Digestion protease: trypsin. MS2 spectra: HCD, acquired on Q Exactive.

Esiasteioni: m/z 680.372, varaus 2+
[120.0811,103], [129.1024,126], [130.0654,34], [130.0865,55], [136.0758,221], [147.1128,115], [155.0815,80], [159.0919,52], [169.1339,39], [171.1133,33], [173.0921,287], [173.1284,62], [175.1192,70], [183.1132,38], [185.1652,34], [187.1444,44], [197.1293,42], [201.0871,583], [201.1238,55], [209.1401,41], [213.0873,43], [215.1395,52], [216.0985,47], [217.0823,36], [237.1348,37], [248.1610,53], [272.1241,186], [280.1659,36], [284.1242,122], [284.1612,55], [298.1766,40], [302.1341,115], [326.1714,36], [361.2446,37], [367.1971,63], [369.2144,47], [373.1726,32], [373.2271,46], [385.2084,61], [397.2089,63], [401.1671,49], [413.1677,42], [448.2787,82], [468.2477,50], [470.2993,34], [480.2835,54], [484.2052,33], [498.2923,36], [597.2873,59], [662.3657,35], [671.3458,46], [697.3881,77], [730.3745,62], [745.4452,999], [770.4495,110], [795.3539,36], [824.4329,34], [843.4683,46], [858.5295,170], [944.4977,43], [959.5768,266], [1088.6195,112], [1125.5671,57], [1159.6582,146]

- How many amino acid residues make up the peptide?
  A total of 13 residues.

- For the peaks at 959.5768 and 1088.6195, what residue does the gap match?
  The residue mass of glutamate (E) is 129.0426, which matches the gap of 129.0427.

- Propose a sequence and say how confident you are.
  1. AEAETLPSLSITK (99%)

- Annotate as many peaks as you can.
  129.1024 → y1-H2O
130.0865 → y1-NH3
147.1128 → y1
173.0921 → a2
173.1284 → internal SL-CO
183.1132 → internal SL-H2O
187.1444 → internal TL-CO
197.1293 → internal TL-H2O
201.0871 → b2
201.1238 → internal SL
215.1395 → internal TL
248.1610 → y2
272.1241 → b3
280.1659 → internal LPS-H2O
284.1242 → internal AET-H2O
298.1766 → internal LPS
302.1341 → internal AET
361.2446 → y3
373.1726 → a4
373.2271 → y7^2
385.2084 → internal PSLS
401.1671 → b4
448.2787 → y4
484.2052 → b5-H2O
498.2923 → internal PSLSI
597.2873 → b6-H2O
745.4452 → y7
858.5295 → y8
959.5768 → y9
1088.6195 → y10
1159.6582 → y11